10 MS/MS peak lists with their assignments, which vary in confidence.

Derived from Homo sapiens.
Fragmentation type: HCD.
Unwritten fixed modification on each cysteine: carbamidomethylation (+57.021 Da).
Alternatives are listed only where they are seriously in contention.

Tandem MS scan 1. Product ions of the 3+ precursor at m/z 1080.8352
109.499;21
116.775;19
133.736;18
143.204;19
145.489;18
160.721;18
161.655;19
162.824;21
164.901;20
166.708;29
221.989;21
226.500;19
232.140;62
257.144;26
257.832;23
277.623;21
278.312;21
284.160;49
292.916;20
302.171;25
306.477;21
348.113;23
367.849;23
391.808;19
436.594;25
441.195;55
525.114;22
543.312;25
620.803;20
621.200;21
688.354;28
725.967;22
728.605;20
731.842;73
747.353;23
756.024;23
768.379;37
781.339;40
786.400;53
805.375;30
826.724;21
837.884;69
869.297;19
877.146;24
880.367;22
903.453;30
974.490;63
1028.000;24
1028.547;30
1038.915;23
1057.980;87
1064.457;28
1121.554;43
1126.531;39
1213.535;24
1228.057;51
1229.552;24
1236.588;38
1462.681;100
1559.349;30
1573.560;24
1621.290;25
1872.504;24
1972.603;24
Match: STLIQDQPDQPVEDPDPEDFADEQSLVGR
How sure: fairly confident, 90%
Identified fragments:
y2: 232.140
b3-H2O: 284.160
b3: 302.171
internal PVED: 441.195
b5: 543.312
y13²⁺: 731.842
b7: 786.400
y15²⁺: 837.884
y8: 903.453
y9: 974.490
y19²⁺: 1057.980
y10: 1121.554
b10: 1126.531
y22²⁺: 1228.057
y11: 1236.588
y13: 1462.681

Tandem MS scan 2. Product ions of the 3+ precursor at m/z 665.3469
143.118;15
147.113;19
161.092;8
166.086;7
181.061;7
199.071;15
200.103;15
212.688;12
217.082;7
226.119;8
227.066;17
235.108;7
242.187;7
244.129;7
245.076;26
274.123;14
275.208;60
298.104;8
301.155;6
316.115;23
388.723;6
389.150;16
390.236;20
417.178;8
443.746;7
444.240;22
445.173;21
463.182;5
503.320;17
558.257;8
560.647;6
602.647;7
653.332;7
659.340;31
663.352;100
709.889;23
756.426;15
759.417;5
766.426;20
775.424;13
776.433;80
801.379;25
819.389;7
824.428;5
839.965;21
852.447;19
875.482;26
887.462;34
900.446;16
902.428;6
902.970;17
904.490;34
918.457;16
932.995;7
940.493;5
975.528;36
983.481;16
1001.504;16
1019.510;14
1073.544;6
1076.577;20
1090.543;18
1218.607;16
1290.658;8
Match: EDAFLKN[+0.9840]VTAQICIDKK
How sure: confident, 99%
Identified fragments:
y1: 147.113
internal AQ: 200.103
a2: 217.082
b2-H2O: 227.066
internal LK: 242.187
internal KN[+0.9840]: 244.129
b2: 245.076
internal IC: 274.123
y2: 275.208
b3-H2O: 298.104
b3: 316.115
y6²⁺: 388.723
internal CID: 389.150
y3: 390.236
y7-H2O²⁺: 443.746
y7-NH3²⁺: 444.240
b4-H2O: 445.173
b4: 463.182
y4: 503.320
b5-H2O: 558.257
precursor-H2O³⁺: 659.340
y5: 663.352
y12²⁺: 709.889
y6-NH3: 759.417
y13²⁺: 766.426
y6: 776.433
b7-H2O: 801.379
b7: 819.389
y14²⁺: 839.965
y15²⁺: 875.482
y7-NH3: 887.462
b8-H2O: 900.446
y7: 904.490
b8: 918.457
y16²⁺: 932.995
y8: 975.528
b9-H2O: 1001.504
b9: 1019.510
y9: 1076.577
b10: 1090.543
b11: 1218.607
y11: 1290.658

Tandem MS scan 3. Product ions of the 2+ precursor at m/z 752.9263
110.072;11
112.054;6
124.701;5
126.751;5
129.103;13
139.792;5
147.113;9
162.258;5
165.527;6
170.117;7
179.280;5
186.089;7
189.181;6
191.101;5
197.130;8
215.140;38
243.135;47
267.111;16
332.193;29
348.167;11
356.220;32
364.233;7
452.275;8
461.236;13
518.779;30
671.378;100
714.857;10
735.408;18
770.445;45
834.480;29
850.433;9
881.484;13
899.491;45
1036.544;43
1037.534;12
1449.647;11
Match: EILLHEVPIEGQK
How sure: confident, 99%
Identified fragments:
Imm-H: 110.072
y1-H2O: 129.103
y1: 147.113
internal GQ: 186.089
internal VP: 197.130
a2: 215.140
b2: 243.135
internal HE: 267.111
y3: 332.193
b3: 356.220
internal LLH: 364.233
y4: 461.236
y9²⁺: 518.779
y6: 671.378
b6: 735.408
y7: 770.445
b7: 834.480
y8-H2O: 881.484
y8: 899.491
y9: 1036.544

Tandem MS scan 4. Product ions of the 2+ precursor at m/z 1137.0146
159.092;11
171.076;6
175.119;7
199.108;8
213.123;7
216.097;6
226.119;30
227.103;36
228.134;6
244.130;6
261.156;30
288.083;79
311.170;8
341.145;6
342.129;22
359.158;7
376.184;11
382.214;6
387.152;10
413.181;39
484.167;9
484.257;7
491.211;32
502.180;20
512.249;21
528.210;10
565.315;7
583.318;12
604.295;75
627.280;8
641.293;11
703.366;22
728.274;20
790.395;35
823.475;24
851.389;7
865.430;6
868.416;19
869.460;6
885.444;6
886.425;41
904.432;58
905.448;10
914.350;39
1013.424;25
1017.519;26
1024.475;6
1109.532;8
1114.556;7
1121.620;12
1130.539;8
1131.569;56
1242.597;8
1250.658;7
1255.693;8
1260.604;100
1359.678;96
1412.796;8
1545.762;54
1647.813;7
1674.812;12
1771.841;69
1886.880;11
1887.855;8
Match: DGDVDPEWVENLNSVLDDNK
How sure: confident, 99%
Identified fragments:
Imm-W: 159.092
internal PE-CO: 199.108
internal PE: 227.103
internal NL: 228.134
y2-NH3: 244.130
y2: 261.156
b3: 288.083
internal DPE: 342.129
y3-NH3: 359.158
y3: 376.184
b4: 387.152
internal PEW: 413.181
b5-H2O: 484.167
y4: 491.211
b5: 502.180
internal PEWV: 512.249
internal DPEW: 528.210
y5: 604.295
internal PEWVE: 641.293
y6: 703.366
b7: 728.274
y7: 790.395
y15²⁺: 886.425
y8: 904.432
b8: 914.350
b9: 1013.424
y9: 1017.519
y10-NH3: 1114.556
y10: 1131.569
y11-H2O: 1242.597
y11: 1260.604
y12: 1359.678
y13: 1545.762
y14: 1674.812
y15: 1771.841
y16: 1886.880

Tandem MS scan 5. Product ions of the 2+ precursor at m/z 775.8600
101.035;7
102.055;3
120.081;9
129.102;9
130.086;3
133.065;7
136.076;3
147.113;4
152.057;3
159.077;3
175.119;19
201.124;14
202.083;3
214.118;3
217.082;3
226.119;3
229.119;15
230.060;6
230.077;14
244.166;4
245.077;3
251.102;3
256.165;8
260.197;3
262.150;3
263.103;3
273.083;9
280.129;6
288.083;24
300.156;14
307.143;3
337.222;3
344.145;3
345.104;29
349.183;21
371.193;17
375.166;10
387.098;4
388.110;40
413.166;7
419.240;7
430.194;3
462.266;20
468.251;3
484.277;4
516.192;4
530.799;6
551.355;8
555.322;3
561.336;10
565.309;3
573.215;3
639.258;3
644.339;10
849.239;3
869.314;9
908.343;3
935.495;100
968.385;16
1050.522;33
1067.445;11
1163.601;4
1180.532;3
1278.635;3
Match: [+43.0058]-GGDDLDPNYVLSSR
How sure: confident, 99%
Identified fragments:
b1: 101.035
Imm-Y: 136.076
y1: 175.119
internal LS: 201.124
internal DL: 229.119
y2: 262.150
b3: 273.083
internal GDD: 288.083
internal DDL: 344.145
y3: 349.183
internal PNY: 375.166
b4: 388.110
y4: 462.266
y8²⁺: 468.251
y5: 561.336
y8: 935.495
y9: 1050.522
y10: 1163.601
y11: 1278.635

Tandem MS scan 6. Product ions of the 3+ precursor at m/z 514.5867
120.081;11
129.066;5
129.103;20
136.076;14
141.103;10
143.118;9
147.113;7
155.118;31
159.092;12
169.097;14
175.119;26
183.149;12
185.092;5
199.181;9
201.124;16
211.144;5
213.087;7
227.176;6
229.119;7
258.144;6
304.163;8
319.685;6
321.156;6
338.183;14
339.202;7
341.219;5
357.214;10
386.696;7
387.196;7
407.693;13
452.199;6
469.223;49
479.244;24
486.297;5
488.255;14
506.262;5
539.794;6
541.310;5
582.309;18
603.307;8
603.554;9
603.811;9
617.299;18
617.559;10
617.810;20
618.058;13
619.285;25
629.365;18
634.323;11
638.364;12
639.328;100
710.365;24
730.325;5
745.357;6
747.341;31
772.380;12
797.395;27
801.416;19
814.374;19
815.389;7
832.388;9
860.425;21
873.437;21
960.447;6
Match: KEVMEQSAGIMYR
How sure: confident, 99%
Identified fragments:
internal AG: 129.066
Imm-Y: 136.076
y1: 175.119
internal EV-CO: 201.124
internal EV: 229.119
b2: 258.144
y2-NH3: 321.156
y2: 338.183
b3-H2O: 339.202
b3: 357.214
b7-H2O²⁺: 407.693
y3-NH3: 452.199
y3: 469.223
b4: 488.255
y4: 582.309
b5: 617.299
y5: 639.328
y6: 710.365
b6: 745.357
y7: 797.395
b7-H2O: 814.374
b7: 832.388
b9: 960.447

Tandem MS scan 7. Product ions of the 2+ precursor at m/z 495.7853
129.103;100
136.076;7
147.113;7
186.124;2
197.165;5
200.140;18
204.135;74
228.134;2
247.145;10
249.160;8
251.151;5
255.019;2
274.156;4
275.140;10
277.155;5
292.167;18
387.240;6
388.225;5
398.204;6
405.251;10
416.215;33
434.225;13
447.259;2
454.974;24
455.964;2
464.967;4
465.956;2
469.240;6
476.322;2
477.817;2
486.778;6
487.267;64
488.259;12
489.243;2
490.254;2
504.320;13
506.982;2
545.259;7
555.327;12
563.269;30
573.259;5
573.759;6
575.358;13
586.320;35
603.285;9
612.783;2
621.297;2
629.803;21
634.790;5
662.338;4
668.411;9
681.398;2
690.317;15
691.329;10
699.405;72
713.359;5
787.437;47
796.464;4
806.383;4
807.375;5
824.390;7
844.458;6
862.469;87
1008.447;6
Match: KYLVAPDGK
How sure: confident, 99%
Identified fragments:
y1-H2O: 129.103
Imm-Y: 136.076
y1: 147.113
y2-H2O: 186.124
y2: 204.135
internal YL-CO: 249.160
b2-H2O: 274.156
b2-NH3: 275.140
internal YL: 277.155
b2: 292.167
b3-H2O: 387.240
b3-NH3: 388.225
y4-H2O: 398.204
b3: 405.251
y4: 416.215
internal YLVA: 447.259
y5-H2O: 469.240
a4: 476.322
precursor-H2O²⁺: 486.778
b4: 504.320
b5: 575.358
y6: 586.320
y7-H2O: 681.398
y7: 699.405
b7: 787.437
b8: 844.458
y8: 862.469

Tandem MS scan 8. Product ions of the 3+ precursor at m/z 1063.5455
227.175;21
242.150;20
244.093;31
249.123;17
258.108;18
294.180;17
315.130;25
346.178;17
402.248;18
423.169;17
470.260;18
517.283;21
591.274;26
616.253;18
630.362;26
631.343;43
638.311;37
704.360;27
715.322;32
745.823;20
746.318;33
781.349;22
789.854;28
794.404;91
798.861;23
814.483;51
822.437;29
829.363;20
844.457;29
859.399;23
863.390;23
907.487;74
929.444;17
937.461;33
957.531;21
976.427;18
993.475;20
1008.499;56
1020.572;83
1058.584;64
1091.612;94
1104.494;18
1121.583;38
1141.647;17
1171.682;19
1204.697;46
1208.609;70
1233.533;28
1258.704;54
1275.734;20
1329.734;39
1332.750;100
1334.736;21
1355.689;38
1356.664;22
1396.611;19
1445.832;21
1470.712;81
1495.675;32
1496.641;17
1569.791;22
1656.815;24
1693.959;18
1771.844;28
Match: NKDQ[+0.9840]EVNFQEYVTFLGALALIYNEALKG
How sure: leaning, 65%
Other contenders: N[+0.9840]KDQEVNFQEYVTFLGALALIYNEALKG - doubtful, 30%
The fragments leave the site open.
Identified fragments (top candidate):
internal LI: 227.175
internal LGA: 242.150
internal NE: 244.093
internal TF: 249.123
internal QE: 258.108
internal NEA: 315.130
b5: 616.253
y6: 631.343
b6: 715.322
b13-H2O²⁺: 789.854
y7: 794.404
b13²⁺: 798.861
b7: 829.363
b14-H2O²⁺: 863.390
y8: 907.487
b8: 976.427
y9: 1020.572
y10: 1091.612
b9: 1104.494
y11: 1204.697
b10: 1233.533
y12-NH3: 1258.704
y12: 1275.734
y13: 1332.750
b11: 1396.611
y14: 1445.832
b12: 1495.675
y16: 1693.959

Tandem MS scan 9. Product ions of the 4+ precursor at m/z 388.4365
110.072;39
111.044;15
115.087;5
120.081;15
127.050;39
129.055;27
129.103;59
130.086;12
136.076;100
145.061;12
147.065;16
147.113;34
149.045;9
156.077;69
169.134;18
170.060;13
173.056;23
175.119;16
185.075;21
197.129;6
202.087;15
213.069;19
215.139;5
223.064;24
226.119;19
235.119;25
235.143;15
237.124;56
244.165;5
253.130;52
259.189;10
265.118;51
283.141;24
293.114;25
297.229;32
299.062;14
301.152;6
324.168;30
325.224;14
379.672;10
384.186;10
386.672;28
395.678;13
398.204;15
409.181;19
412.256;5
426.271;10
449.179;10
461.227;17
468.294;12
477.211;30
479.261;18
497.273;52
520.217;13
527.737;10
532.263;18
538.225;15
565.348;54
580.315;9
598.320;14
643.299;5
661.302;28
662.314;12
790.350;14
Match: GDKPVTYEEAHAPH
How sure: confident, 99%
Identified fragments:
Imm-H: 110.072
Imm-Y: 136.076
a2: 145.061
y1: 156.077
internal PV-CO: 169.134
b2: 173.056
internal PV: 197.129
y2-H2O: 235.119
internal TY-CO: 237.124
y2: 253.130
internal TY: 265.118
b3-H2O: 283.141
internal YE: 293.114
b3: 301.152
y3: 324.168
internal KPV: 325.224
y7-H2O²⁺: 386.672
y7²⁺: 395.678
b4: 398.204
internal EAHA: 409.181
internal KPVT: 426.271
y4: 461.227
y8²⁺: 477.211
b5-H2O: 479.261
b5: 497.273
y9²⁺: 527.737
y5: 532.263
b6-H2O: 580.315
b6: 598.320
y6-H2O: 643.299
y6: 661.302
y7: 790.350

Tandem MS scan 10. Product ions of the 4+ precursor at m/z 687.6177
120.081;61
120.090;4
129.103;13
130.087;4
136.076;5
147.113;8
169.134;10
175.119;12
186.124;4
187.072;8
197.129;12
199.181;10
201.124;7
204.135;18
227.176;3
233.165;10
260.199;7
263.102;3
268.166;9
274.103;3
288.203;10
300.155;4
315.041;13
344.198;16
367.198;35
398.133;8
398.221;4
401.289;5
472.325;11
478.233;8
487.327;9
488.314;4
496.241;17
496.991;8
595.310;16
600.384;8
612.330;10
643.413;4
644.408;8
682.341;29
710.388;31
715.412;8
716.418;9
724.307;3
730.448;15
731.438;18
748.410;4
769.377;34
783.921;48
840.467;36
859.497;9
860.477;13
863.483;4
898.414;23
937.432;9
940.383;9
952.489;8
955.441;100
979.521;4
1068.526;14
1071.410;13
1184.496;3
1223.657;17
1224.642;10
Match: IFHKDPDVTVAPVFLLGESSVEYGK
How sure: confident, 99%
Identified fragments:
Imm-F: 120.081
y1-H2O: 129.103
y1-NH3: 130.087
Imm-Y: 136.076
y1: 147.113
internal PV-CO: 169.134
y2-H2O: 186.124
internal GE: 187.072
internal PV: 197.129
internal LL-CO: 199.181
internal VT: 201.124
y2: 204.135
internal LL: 227.176
a2: 233.165
internal VAP: 268.166
internal GES: 274.103
internal LGE: 300.155
internal PVF: 344.198
y3: 367.198
b3: 398.221
y4-H2O: 478.233
y4: 496.241
y5: 595.310
b11²⁺: 612.330
y6: 682.341
b13²⁺: 710.388
y7: 769.377
b14²⁺: 783.921
b15²⁺: 840.467
y8: 898.414
y9-H2O: 937.432
b8: 952.489
y9: 955.441
y10: 1068.526
b11: 1223.657